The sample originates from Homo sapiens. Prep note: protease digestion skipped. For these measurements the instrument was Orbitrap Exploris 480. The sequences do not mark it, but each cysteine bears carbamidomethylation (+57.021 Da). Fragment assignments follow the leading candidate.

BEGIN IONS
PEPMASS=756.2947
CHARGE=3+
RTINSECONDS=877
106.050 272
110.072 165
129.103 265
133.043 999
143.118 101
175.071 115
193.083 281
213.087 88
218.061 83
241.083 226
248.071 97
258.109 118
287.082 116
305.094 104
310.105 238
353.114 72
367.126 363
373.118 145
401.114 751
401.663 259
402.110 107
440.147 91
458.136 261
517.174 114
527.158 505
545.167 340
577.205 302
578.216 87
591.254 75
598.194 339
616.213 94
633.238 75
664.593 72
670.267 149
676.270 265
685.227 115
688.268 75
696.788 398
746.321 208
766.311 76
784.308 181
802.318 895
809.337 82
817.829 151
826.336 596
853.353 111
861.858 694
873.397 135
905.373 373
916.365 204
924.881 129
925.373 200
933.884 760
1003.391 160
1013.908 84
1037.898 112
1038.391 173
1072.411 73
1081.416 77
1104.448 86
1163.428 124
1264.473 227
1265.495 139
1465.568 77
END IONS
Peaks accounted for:
106.050 y1
110.072 imm H
133.043 imm C(cam)
175.071 y2-H2O
193.083 y2
213.087 a2
218.061 internal CG
241.083 b2
248.071 internal CS
287.082 internal CGS-H2O
305.094 internal CGS
353.114 y3
373.118 a3
401.114 b3
401.663 y7(2+)
440.147 y4
458.136 b4
517.174 a5
527.158 b5-H2O
545.167 b5
577.205 y5
598.194 b6-H2O
676.270 y18(3+)
688.268 y12-NH3(2+)
696.788 y12(2+)
746.321 y13(2+)
784.308 y7-H2O
802.318 y7
817.829 y14-NH3(2+)
826.336 y14(2+)
861.858 y15(2+)
905.373 y16(2+)
916.365 y8
924.881 y17-H2O(2+)
925.373 y17-NH3(2+)
933.884 y17(2+)
1013.908 y18(2+)
1037.898 b18(2+)
1038.391 b18(2+) isotope
1072.411 b19-H2O(2+)
1081.416 b19(2+)
1104.448 b10
1163.428 y10
1264.473 b11
1465.568 b13
Leading candidate: (-17.03)-QECGSACVKTCSNPQHSCSS
Posterior probability: 0.99
Close rivals: n/a
Precursor error: +5.1 ppm
Bonds covered: 16 of 19
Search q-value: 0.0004
From protein: Mucin-6 (MUC6, Q6W4X9)
Protein positions: 309-328
Taxon: Homo sapiens